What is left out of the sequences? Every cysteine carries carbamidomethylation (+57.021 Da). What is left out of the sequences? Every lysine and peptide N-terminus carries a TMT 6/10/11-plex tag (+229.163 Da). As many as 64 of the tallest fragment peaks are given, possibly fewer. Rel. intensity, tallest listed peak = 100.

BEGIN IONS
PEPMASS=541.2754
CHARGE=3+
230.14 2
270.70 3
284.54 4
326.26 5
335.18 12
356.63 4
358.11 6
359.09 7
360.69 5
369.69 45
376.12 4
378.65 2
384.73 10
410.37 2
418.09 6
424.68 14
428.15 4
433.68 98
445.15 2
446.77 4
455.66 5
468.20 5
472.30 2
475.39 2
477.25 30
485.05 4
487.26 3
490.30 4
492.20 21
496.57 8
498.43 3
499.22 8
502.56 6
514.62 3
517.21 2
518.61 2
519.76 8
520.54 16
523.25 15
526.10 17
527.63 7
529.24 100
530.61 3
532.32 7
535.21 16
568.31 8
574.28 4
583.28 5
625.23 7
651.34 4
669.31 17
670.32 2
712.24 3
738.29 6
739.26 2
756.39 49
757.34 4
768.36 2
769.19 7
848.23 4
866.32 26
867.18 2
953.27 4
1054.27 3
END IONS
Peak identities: 335.18 (b4^2) | 356.63 (y6^2) | 358.11 (b1) | 359.09 (y3) | 384.73 (y8-H3PO4^2) | 424.68 (y8-H2O^2) | 433.68 (y8^2) | 455.66 (b7^2) | 477.25 (y9^2) | 499.22 (b8^2) | 526.10 (y4) | 527.63 (y10^2) | 568.31 (b3) | 583.28 (b10-H3PO4^2) | 625.23 (y5) | 651.34 (b4-H2O) | 669.31 (b4) | 670.32 (b4 iso1) | 712.24 (y6) | 756.39 (b5) | 757.34 (b5 iso1) | 768.36 (y8-H3PO4) | 769.19 (y7) | 866.32 (y8) | 867.18 (y8 iso1) | 953.27 (y9)
Rank 1: QPLTSPGSVS[Phospho]PSR 0.98
Modifications: phosphorylation on S10
Formula: C63[13C]4H114N18[15N]O25P
Error: -2.0 ppm
Explained intensity: 52%
Bond coverage: 9 of 12
Protein: Dematin (DMTN, Q08495)
Neutral mass: 1620.804 Da
Residues the ladder does not order: P2-L3, P11-R13

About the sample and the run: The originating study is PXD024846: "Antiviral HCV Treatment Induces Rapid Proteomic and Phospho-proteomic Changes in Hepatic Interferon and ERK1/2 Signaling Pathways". The analysed material came from Homo sapiens. The sample: material: liver biopsy; clinical group: chronic hepatitis C virus infection; treatment: before and after direct-acting antiviral therapy mixed in TMT plex. For these measurements the instrument was Orbitrap Fusion. Low-resolution MS/MS; allow 0.5 m/z on fragment masses.